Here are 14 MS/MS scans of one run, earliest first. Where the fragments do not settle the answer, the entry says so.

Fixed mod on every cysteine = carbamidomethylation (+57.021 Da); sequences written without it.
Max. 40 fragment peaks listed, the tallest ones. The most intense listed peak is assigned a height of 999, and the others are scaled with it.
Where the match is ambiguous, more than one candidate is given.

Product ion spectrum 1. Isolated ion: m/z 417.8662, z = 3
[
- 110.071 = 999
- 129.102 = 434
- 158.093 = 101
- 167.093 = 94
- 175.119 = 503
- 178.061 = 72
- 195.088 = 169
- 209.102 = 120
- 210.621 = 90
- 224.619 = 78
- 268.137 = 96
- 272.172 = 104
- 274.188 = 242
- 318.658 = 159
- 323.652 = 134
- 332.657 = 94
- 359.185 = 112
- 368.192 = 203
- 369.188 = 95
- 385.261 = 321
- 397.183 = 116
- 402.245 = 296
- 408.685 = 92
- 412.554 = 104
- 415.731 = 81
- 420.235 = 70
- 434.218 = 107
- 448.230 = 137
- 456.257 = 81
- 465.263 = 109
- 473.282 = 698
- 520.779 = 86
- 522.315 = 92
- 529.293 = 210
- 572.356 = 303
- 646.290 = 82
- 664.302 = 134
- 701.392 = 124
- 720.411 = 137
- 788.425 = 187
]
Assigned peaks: 110.071: imm(H), 158.093: y1-NH3+, 175.119: y1+, 224.619: b4++, 268.137: b5++, 323.652: b6-H2O++, 332.657: b6++, 397.183: b7-H2O++, 420.235: a4+, 448.230: b4+, 646.290: b6-H2O+, 664.302: b6+
Ranking:
- KTMSSEFHER, probability 75%
- anything else, probability 25%

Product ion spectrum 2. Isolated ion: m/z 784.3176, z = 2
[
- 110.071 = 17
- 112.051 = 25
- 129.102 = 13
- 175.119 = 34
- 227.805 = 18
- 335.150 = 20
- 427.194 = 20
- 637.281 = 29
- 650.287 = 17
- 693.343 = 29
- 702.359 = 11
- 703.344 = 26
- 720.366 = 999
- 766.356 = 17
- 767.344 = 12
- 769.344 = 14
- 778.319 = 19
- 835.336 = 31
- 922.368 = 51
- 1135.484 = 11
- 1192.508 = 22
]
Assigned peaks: 175.119: y1+, 335.150: y2+, 778.319: y7+, 835.336: y8+, 922.368: y9+, 1135.484: y12+, 1192.508: y13+
Ranking:
- SAGCGGGVSGPGSSDCR, probability 90%

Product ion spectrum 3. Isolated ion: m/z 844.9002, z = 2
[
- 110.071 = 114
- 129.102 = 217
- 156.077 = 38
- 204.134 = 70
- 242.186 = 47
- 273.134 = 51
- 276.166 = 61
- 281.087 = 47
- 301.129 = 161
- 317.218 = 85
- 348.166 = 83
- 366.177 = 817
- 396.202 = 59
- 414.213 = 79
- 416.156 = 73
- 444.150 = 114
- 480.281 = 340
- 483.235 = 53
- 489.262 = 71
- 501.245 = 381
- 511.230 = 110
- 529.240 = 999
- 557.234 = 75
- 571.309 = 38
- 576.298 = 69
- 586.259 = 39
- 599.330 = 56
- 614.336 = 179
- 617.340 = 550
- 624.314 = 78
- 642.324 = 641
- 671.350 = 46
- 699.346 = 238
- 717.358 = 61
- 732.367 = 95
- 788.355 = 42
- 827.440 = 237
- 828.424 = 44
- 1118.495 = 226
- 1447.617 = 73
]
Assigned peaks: 129.102: y1-H2O+, 242.186: b2+, 489.262: y5+, 511.230: y11++, 571.309: b5+, 576.298: y6+, 788.355: y16++, 1118.495: y12+, 1447.617: y15+
Ranking:
- LKAEEPSGADDSPSGTK, probability 90%

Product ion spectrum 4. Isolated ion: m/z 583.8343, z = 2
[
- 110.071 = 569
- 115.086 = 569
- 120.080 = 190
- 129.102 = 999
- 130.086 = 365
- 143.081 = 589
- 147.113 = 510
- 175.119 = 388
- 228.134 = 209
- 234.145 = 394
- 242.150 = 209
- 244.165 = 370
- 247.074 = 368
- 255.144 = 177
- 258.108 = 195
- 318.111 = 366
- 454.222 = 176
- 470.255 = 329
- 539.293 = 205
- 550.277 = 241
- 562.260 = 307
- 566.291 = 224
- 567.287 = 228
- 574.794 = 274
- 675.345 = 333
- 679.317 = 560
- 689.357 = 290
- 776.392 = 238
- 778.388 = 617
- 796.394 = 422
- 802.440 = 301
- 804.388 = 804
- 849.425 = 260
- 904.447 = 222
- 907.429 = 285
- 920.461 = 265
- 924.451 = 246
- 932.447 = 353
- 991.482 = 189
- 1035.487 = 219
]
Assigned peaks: 110.071: imm(H), 175.119: y1+, 470.255: y8++, 689.357: y6+, 802.440: y7+
Ranking:
- KVHLTENGLR, probability 90%
Likely also present: FREELEQSK, 2+, precursor 583.30. Ions: 147.113: y1+, 234.145: y2+, 562.260: b4+, 675.345: b5+, 804.388: b6+, 932.447: b7+

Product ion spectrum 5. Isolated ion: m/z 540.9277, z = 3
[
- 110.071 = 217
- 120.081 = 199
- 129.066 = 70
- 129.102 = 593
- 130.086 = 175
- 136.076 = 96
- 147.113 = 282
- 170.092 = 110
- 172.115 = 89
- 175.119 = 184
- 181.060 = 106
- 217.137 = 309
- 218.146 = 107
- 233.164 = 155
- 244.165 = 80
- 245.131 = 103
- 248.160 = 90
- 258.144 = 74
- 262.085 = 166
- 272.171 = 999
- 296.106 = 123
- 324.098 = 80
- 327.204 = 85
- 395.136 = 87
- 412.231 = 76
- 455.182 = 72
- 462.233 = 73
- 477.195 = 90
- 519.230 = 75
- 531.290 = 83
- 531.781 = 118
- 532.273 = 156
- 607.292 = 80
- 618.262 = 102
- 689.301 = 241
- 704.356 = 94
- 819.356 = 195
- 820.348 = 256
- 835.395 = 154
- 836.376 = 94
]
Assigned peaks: 129.102: y1-H2O+, 130.086: y1-NH3+, 147.113: y1+, 248.160: y2+, 607.292: y5+
Ranking:
- DRDKEADALETETK, probability 60%
- anything else, probability 40%

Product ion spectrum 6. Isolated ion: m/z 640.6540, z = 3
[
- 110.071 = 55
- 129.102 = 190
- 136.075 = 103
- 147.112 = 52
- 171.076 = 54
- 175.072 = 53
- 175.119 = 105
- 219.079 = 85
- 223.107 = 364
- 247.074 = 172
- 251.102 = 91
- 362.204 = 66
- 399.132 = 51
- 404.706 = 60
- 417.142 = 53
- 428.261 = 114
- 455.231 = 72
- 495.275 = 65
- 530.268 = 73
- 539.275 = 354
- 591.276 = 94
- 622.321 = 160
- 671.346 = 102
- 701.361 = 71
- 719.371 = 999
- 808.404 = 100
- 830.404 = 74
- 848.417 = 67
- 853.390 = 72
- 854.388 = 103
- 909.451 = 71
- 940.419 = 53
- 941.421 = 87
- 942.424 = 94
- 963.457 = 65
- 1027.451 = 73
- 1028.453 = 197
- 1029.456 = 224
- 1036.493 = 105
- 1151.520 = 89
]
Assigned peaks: 175.119: y1+, 963.457: y8+
Ranking:
- SKEEQQKVEATMVEQR, probability 60%
- anything else, probability 40%

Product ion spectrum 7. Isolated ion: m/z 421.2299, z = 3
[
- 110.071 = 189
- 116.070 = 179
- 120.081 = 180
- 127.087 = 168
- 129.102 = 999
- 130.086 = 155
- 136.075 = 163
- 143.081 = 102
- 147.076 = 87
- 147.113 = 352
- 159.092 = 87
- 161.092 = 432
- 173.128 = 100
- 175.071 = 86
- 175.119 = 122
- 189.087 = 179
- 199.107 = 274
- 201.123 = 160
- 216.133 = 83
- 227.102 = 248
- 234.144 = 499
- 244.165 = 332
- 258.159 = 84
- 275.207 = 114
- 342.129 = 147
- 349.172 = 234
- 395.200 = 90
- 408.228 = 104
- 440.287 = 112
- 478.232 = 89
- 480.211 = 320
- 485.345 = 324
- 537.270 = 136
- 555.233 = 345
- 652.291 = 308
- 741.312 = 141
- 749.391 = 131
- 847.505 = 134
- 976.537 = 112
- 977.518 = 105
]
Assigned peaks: 120.081: imm(F), 129.102: y1-H2O+, 130.086: y1-NH3+, 147.113: y1+, 161.092: a2+, 189.087: b2+, 275.207: y2+, 485.345: y4+, 847.505: y7+, 976.537: y8+
Ranking:
- TSPEFSQPLKK, probability 99%

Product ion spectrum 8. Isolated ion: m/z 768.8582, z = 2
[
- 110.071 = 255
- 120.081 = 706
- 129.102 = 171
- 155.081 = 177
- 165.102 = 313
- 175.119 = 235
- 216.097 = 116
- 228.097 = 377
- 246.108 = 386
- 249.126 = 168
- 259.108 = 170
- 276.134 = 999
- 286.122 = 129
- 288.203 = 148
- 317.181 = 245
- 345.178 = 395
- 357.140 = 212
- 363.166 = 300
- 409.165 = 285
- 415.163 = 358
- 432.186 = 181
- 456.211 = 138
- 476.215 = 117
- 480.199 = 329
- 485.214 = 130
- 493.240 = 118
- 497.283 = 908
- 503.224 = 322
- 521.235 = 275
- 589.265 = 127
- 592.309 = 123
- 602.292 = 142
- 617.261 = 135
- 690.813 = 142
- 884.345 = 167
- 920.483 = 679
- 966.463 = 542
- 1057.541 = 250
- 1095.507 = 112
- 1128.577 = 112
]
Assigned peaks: 129.102: a2+, 497.283: y5+, 690.813: y13++, 966.463: y9+, 1095.507: y10+
Ranking:
- GVPGMEPEQDPGPRA, probability 90%

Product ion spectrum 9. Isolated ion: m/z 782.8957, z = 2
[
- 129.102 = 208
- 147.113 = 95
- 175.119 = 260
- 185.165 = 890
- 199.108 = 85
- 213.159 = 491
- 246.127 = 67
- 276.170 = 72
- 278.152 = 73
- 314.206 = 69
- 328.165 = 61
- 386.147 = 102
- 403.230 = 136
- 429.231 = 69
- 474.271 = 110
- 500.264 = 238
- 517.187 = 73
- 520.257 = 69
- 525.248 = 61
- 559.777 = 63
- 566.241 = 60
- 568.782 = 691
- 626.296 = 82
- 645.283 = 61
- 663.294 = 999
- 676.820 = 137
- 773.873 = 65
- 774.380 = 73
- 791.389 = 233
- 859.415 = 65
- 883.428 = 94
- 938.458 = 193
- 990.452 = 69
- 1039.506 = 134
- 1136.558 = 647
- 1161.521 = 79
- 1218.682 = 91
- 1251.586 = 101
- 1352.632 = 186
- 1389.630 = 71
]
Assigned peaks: 129.102: y1-H2O+, 147.113: y1+, 185.165: a2+, 199.108: internal-PT, 213.159: b2+, 276.170: internal-FK, 278.152: y2+, 314.206: b3+, 386.147: internal-PCQ, 429.231: b4+, 474.271: internal-PTFK, 517.187: internal-PCQM, 520.257: y8++, 559.777: y9-H2O++, 566.241: y4+, 568.782: y9++, 626.296: y10++, 663.294: y5+, 676.820: y11++, 774.380: precursor-NH3++, 791.389: y6+, 938.458: y7+, 1039.506: y8+, 1136.558: y9+, 1251.586: y10+, 1352.632: y11+
Ranking:
- LVTDPTFKPCQMK, probability 99%

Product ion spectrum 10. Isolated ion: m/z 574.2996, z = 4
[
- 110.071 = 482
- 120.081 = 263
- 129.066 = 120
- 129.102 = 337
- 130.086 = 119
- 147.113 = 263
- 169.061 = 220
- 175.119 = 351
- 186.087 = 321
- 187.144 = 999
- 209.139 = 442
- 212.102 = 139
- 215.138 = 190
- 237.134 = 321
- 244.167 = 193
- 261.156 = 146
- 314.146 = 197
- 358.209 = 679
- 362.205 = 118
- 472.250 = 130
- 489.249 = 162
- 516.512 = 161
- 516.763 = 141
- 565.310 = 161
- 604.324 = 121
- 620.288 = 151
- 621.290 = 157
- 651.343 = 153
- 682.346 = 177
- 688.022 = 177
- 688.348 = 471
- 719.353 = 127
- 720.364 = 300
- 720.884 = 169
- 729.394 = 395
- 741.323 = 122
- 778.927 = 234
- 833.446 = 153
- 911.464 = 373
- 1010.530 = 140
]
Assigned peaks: 110.071: imm(H), 175.119: y1+, 187.144: a2+, 215.138: b2+, 565.310: y14+++, 720.884: y12-NH3++, 729.394: y12++, 778.927: y13++
Ranking:
- TLQEEHVTVAQLREEAERR, probability 90%
Likely also present: GQQLVMMPNK, 2+, precursor 573.29. Ions: 147.113: y1+, 186.087: b2+, 261.156: y2+, 314.146: b3+, 358.209: y3+, 489.249: y4+, 620.288: y5+, 719.353: y6+

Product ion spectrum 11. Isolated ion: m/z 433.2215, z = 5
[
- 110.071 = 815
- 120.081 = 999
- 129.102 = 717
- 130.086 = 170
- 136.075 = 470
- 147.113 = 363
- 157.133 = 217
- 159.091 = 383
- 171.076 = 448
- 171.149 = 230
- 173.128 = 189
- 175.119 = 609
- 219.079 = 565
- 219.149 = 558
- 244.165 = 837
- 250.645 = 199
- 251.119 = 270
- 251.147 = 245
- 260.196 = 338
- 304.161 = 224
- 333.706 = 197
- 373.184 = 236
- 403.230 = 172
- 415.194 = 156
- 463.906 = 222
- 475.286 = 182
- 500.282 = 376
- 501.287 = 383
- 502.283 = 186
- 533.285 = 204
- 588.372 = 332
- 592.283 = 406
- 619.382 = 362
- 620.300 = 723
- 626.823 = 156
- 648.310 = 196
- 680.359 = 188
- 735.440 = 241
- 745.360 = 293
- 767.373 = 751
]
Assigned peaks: 110.071: imm(H), 159.091: imm(W), 175.119: y1+, 373.184: y6++, 463.906: y11+++, 533.285: y4+, 626.823: y10++, 648.310: y5+, 745.360: y6+
Ranking:
- MAQEVLTHLKEHPDAWTR, probability 90%

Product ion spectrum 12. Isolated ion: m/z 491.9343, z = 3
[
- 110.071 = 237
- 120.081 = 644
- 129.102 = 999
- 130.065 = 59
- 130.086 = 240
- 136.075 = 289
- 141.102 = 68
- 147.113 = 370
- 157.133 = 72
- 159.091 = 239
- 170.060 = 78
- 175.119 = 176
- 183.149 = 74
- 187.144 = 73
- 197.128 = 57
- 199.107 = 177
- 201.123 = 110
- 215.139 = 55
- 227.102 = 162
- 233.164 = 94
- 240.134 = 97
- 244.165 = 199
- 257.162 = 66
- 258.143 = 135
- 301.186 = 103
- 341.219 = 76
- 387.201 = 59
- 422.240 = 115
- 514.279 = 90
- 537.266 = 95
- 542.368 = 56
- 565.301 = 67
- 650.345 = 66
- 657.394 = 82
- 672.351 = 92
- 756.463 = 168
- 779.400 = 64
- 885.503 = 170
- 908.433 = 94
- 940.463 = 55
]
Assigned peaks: 120.081: imm(F), 159.091: imm(W), 175.119: y1+, 233.164: a2+, 514.279: y9++, 650.345: b11++
Ranking:
- FLWPAETTKPQR, probability 40%
- APEVLSEDILLM(+15.99)K, probability 15%
- anything else, probability 45%

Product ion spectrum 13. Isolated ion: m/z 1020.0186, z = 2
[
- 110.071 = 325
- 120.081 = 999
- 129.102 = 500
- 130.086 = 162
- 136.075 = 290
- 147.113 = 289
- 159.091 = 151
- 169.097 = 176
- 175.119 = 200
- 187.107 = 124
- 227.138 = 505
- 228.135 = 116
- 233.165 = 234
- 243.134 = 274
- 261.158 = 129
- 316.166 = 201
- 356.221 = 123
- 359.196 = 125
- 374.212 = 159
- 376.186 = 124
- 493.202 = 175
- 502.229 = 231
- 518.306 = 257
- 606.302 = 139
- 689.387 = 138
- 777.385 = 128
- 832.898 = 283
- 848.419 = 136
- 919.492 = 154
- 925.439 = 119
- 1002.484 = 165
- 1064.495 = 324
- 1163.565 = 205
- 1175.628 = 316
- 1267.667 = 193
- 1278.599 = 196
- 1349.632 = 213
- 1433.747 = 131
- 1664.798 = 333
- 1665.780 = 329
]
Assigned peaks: 129.102: y1-H2O+, 130.086: y1-NH3+, 136.075: imm(Y), 147.113: y1+, 187.107: a2+, 493.202: b4+, 606.302: y5+, 925.439: b7+, 1433.747: b12+
Ranking:
- DVYDYLRPIALNLCADK, probability 90%

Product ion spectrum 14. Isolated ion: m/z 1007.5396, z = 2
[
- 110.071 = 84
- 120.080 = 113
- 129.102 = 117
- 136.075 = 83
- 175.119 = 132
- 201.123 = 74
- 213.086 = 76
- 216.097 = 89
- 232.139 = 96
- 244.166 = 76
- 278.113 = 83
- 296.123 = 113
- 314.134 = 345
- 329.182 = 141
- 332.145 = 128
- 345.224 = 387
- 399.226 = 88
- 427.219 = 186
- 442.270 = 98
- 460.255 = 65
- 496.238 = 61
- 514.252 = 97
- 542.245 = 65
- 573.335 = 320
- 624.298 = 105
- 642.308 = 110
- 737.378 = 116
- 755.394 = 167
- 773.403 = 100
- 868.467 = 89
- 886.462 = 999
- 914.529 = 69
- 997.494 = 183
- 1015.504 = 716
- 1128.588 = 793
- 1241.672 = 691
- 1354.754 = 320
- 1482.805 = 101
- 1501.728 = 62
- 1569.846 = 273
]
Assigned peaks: 175.119: y1+, 201.123: internal-IS, 213.086: b2-H2O+, 216.097: internal-SQ, 232.139: y2+, 314.134: b3-H2O+, 329.182: internal-ISQ, 332.145: b3+, 345.224: y3+, 399.226: internal-LDIG, 427.219: b4-H2O+, 460.255: y4+, 514.252: b5-H2O+, 542.245: internal-PTDLD, 573.335: y5+, 642.308: b6-H2O+, 755.394: b7-H2O+, 773.403: b7+, 886.462: y8+, 997.494: y9-H2O+, 1015.504: y9+, 1128.588: y10+, 1241.672: y11+, 1354.754: y12+, 1482.805: y13+, 1569.846: y14+
Ranking:
- ETTISQLLIEPTDLDIGR, probability 99%

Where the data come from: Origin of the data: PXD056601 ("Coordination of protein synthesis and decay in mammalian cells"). Sample source (organism): Mus musculus. Cleaved with trypsin. MS2 spectra: HCD, acquired on Orbitrap Exploris 480.